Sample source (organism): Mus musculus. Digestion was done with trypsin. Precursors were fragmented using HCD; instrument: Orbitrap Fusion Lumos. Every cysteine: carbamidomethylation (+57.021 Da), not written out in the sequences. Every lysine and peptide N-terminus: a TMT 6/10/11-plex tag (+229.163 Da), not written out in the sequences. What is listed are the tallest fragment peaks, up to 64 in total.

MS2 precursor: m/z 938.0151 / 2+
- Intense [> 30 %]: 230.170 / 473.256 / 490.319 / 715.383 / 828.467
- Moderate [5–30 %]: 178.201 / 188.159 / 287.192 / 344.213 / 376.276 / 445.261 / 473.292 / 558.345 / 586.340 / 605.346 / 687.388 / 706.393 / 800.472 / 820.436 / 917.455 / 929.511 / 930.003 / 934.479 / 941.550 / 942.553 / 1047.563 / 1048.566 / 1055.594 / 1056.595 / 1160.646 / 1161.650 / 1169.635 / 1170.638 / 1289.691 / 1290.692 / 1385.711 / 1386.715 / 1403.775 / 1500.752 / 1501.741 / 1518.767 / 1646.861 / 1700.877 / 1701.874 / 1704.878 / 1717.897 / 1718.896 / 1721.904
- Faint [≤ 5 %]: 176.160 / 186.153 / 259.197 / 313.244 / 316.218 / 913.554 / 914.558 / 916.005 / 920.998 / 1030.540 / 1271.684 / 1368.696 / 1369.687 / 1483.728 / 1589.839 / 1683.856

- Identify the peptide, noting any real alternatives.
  {"GGEIEILNNTDNK": "99%"}

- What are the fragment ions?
  230.170 cleaved tag | 259.197 a1 | 287.192 b1 | 316.218 a2 | 344.213 b2 | 376.276 y1 | 445.261 a3 | 473.256 b3 | 473.292 y2-NH3 | 490.319 y2 | 558.345 a4 | 586.340 b4 | 605.346 y3 | 687.388 a5 | 706.393 y4 | 715.383 b5 | 800.472 a6 | 820.436 y5 | 828.467 b6 | 913.554 a7 | 917.455 y6-NH3 | 934.479 y6 | 941.550 b7 | 942.553 b7 M+1 | 1030.540 y7-NH3 | 1047.563 y7 | 1055.594 b8 | 1160.646 y8 | 1169.635 b9 | 1271.684 y9-H2O | 1289.691 y9 | 1290.692 y9 M+1 | 1368.696 b11-NH3 | 1385.711 b11

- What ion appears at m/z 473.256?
  At m/z 473.256: b3, corresponding to the first 3 residues (GGE), charge 1+.

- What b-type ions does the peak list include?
  b1, b2, b3, b4, b5, b6, b7, b8, b9 and b11.

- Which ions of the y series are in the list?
  y1, y2, y3, y4, y5, y6, y7, y8 and y9.

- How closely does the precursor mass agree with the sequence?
  The calculated m/z equals 938.0148; accordingly, the error equals +0.3 ppm.